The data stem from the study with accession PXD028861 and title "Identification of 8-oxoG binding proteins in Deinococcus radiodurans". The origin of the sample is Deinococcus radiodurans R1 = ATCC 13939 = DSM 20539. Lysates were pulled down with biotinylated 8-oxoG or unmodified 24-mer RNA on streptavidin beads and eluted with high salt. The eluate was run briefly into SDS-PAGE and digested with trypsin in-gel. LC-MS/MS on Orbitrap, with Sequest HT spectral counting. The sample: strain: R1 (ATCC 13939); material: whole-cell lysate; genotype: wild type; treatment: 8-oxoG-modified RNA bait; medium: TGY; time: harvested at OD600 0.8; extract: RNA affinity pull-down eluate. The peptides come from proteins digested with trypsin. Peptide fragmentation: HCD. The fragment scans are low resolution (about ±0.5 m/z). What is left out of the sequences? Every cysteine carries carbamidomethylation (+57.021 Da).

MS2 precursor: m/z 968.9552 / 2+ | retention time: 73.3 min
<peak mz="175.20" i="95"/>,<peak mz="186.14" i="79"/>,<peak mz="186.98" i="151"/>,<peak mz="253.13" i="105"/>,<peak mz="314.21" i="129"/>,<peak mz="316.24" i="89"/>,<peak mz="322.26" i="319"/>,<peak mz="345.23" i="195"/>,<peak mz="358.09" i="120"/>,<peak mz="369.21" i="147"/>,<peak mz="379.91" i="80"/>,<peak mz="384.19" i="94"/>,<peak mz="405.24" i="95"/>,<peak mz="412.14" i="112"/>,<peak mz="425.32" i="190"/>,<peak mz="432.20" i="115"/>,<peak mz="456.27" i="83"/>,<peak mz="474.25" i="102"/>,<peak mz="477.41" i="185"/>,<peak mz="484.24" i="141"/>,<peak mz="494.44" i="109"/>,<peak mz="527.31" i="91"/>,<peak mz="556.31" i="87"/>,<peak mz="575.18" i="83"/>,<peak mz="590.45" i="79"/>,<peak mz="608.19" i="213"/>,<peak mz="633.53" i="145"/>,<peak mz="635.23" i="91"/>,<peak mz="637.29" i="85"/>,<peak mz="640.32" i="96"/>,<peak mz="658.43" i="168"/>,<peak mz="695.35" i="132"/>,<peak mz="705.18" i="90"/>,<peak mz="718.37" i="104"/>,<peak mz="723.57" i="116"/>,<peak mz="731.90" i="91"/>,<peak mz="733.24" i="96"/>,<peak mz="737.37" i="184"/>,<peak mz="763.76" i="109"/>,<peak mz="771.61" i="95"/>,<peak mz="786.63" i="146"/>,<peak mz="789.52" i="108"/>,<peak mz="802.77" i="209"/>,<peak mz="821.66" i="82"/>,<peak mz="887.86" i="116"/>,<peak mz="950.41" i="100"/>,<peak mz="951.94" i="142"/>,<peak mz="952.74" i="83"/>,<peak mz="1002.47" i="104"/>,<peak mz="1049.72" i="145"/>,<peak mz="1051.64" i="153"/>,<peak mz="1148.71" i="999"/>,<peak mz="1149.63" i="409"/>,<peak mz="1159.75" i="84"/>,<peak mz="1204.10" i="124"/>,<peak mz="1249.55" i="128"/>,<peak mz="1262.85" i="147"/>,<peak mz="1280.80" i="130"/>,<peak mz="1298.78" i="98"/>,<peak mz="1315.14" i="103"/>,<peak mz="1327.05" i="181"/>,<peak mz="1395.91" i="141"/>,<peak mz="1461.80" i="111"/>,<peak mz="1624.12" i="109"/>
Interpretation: ELAYAQLPAQDENGDFR [99%]
Precursor error: -0.2 ppm
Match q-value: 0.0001
Organism: Deinococcus radiodurans
Measured neutral mass: 1935.896 Da
Order taken from the database: E1-A3, Q6-L7, A9-D11, G14-D15
Fragment ions:
175.20  y_1
314.21  b_3
322.26  y_2
477.41  b_4
494.44  y_4
590.45  y_5-H2O
608.19  y_5
658.43  b_6-H2O
695.35  y_12^2
737.37  y_6
771.61  b_7-H2O
789.52  b_7
1051.64  y_9
1148.71  y_10
1149.63  y_10+i